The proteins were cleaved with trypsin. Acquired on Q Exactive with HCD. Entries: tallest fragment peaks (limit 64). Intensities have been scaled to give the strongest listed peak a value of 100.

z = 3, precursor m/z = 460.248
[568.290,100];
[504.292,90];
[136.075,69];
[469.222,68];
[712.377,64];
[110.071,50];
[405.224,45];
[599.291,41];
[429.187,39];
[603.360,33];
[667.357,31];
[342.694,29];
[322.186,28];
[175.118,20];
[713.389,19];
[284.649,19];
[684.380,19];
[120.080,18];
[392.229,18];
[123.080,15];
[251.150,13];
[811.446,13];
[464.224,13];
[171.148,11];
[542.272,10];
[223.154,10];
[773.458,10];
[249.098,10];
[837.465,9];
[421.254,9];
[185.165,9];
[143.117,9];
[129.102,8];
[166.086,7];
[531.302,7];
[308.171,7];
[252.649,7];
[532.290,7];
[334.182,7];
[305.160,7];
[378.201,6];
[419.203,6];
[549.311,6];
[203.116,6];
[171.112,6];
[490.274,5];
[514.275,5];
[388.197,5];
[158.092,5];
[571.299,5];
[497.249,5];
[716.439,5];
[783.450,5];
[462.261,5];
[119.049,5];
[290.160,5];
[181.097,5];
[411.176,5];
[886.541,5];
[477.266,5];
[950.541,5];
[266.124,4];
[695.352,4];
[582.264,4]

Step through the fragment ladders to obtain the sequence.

For precursor m/z 460.248 and charge 3+: neutral mass 1377.722 Da.

We read the y series from the C-terminus, starting from water plus a proton (19.018):
y1 175.118: +156.100 = R
y2 322.186: +147.068 = F
y3 469.222: +147.036 = M(+15.99)
y4 568.290: +99.068 = V
y5 667.357: +99.067 = V
y7 837.465: +170.108 = maybe A + V, or G + L/I; order not shown
y8 950.541: +113.076 = L/I
The gap from the last y ion to the whole peptide (MH+) is 428.19, which corresponds to a gap that this step does not resolve

Stepping through the b ions from the N-terminus, beginning from a proton (1.007):
b ion 429.187: +428.180 = a gap that this step does not resolve
b ion 542.272: +113.085 = L/I
b ion 599.291: +57.019 = G
b ion 712.377: +113.086 = L/I
b ion 811.446: +99.069 = V

These steps get as far as [gap 428.180]LGLVVM(+15.99)FR, leaving the gaps open. Each L may be isoleucine.

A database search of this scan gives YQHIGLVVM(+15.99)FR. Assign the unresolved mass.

428.180 = YQH (calculated 428.181)
Whole peptide: calculated 1377.723 Da, measured 1377.722.

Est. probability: 99%
Fragment annotation:
568.290 y4
504.292 y4-CH4SO
136.075 immonium Y
469.222 y3
712.377 b6
110.071 immonium H
405.224 y3-CH4SO
599.291 b5
429.187 b3
603.360 y5-CH4SO
667.357 y5
322.186 y2
175.118 y1
284.649 y4²⁺
684.380 a6
120.080 immonium F
251.150 int(HI)
811.446 b7
542.272 b4
223.154 int(HI-CO)
837.465 y7
421.254 int(HIGL)
143.117 int(IG-CO)
308.171 int(HIG)
252.649 y4-CH4SO²⁺
334.182 y5²⁺
305.160 y2-NH3
171.112 int(IG)
514.275 a4
158.092 y1-NH3
571.299 a5
716.439 y6-CH4SO
783.450 a7
411.176 b3-H2O
950.541 y8
266.124 int(QH)
695.352 b6-NH3
582.264 b5-NH3